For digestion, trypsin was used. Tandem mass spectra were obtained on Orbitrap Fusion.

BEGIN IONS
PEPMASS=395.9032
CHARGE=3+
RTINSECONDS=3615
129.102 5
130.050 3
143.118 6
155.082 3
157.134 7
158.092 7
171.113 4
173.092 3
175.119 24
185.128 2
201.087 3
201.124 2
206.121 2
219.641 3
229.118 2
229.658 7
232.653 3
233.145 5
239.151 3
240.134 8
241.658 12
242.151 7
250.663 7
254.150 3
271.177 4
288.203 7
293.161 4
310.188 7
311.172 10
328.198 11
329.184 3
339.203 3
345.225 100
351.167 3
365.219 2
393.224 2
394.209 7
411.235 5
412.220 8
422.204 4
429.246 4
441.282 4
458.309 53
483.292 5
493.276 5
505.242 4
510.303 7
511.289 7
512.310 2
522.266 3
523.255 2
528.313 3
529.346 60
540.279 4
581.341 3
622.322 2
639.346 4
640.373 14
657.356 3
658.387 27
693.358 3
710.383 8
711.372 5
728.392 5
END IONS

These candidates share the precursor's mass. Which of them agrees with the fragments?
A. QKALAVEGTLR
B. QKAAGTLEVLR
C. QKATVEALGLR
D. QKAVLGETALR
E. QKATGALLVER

C: QKATVEALGLR. Matched b and y ions per candidate: 5 for A, 3 for B, 13 for C, 3 for D and 3 for E.

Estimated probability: 0.99
Fragment ions:
y1 175.119
y2 288.203
y3 345.225
y4 458.309
y4 2+ 229.658
y5 529.346
y6 658.387
b3 328.198
b4 429.246
b5 528.313
b6 657.356
b6 2+ 329.184
b7 728.392
y1-NH3 158.092
y2-NH3 271.177
y4-NH3 441.282
y6-H2O 640.373
b2-H2O 239.151
b2-NH3 240.134
b3-H2O 310.188
b3-NH3 311.172
b4-H2O 411.235
b4-NH3 412.220
b4-H2O 2+ 206.121
b5-H2O 510.303
b5-NH3 511.289
b6-H2O 639.346
b7-H2O 710.383
b7-NH3 711.372
internal LG-CO 143.118
internal AT-H2O 155.082
internal AL-CO 157.134
internal LG 171.113
internal AT 173.092
internal AL 185.128
internal EA 201.087
internal TV 201.124
internal VE 229.118
internal ALG 242.151